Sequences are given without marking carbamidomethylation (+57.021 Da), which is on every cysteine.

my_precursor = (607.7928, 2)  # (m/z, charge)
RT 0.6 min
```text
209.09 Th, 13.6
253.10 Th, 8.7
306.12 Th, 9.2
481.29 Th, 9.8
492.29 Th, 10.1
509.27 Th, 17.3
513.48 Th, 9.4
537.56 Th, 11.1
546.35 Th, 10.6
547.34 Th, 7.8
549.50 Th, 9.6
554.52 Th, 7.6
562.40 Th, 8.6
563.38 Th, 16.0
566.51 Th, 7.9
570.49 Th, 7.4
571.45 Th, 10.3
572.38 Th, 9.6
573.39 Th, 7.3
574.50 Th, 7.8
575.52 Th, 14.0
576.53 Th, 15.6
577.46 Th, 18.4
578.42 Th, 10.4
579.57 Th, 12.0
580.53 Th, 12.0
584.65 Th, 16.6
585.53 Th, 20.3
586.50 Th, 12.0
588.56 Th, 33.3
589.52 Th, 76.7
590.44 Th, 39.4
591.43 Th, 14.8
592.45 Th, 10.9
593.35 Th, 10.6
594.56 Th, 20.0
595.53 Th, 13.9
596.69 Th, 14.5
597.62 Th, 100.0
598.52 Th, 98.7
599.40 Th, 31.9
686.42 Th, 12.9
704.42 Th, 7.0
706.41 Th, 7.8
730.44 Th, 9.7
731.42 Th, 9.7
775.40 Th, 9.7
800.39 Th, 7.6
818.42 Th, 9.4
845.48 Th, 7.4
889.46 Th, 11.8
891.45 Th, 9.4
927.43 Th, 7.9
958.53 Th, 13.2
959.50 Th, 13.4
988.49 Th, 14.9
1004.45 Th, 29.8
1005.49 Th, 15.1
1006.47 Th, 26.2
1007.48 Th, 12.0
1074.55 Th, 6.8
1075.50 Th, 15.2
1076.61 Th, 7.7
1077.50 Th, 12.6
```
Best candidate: HADNALTFGP[+15.9949]R, 70%
Observed mass: 1213.571 Da
Ion assignments:
492.29,y4
891.45,y8
1006.47,y9
1077.50,y10
209.09,b2
509.27,b5
927.43,b9
988.49,y9-H2O
306.12,b3-H2O
1007.48,y9+i

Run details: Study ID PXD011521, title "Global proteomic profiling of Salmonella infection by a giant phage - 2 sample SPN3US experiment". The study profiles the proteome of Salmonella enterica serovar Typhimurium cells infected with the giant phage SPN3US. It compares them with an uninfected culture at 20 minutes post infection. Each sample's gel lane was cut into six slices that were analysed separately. For digestion, trypsin was used. Analysis was carried out on LTQ Orbitrap Velos. Low-resolution MS/MS; allow 0.5 m/z on fragment masses.